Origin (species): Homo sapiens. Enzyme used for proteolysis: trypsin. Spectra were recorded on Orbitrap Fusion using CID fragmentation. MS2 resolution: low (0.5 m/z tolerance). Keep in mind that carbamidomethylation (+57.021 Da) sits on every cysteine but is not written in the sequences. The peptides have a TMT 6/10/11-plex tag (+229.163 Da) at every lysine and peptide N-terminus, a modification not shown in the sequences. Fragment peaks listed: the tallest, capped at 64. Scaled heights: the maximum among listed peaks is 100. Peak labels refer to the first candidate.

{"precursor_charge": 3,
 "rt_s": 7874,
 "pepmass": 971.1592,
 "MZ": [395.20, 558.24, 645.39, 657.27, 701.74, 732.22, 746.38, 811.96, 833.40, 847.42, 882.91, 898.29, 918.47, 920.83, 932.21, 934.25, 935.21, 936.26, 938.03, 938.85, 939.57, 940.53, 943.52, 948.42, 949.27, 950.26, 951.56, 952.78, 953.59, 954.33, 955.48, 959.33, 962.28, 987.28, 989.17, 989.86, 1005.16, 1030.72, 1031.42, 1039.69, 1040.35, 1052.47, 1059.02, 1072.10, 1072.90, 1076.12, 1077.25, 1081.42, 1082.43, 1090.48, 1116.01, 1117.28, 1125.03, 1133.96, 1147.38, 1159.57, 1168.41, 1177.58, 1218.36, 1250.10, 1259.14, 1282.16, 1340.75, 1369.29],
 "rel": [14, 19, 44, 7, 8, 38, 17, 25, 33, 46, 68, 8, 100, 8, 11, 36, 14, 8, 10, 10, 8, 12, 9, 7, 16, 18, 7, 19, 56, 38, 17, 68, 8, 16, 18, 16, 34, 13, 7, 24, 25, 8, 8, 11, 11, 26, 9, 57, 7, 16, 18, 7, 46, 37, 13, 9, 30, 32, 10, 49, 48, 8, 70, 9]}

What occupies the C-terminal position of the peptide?
Arginine, i.e. R.

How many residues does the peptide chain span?
28 residues in total.

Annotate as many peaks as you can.
- y3 +YGR, 395.20
- y4 +Y, 558.24
- y6 +SS, 732.22
- y7 +T, 833.40
- y8 +T, 934.25
- y9 +A, 1005.16
- y11 +AA, 1147.38
- y12 +A, 1218.36
- b7, 948.42
- b15(2+), 811.96
- b16(2+) +A, 847.42
- b17(2+) +A, 882.91
- b18(2+) +A, 918.47
- b19(2+) +A, 954.33
- b20(2+) +A, 989.86
- b21(2+) +T, 1040.35
- b23(2+) +TS, 1133.96
- b24(2+) +S, 1177.58
- b25(2+) +Y, 1259.14
- b26(2+) +Y, 1340.75
- b27(2+) +G, 1369.29
- y9-H2O, 987.28
- y20-H2O(2+), 938.03
- b22-H2O(2+), 1081.42
- b23-H2O(2+), 1125.03
- b25-H2O(2+), 1250.10
- y5 or y13(2+), 645.39
- y15(2+) or b14(2+), 746.38
- b9 or b22(2+), 1090.48
- y8 M+1, 935.21

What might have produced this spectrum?
HLLPNSGAAATSAAMAAAAATTSSYYGR
How sure: 0.99

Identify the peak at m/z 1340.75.
m/z 1340.75 = b26(2+); the first 26 residues (HLLPNSGAAATSAAMAAAAATTSSYY), charge 2+.

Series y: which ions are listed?
y3, y4, y6, y7, y8, y9, y11 and y12.

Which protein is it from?
RNA-binding protein 4B (RBM4B, Q9BQ04), residues 274 to 301.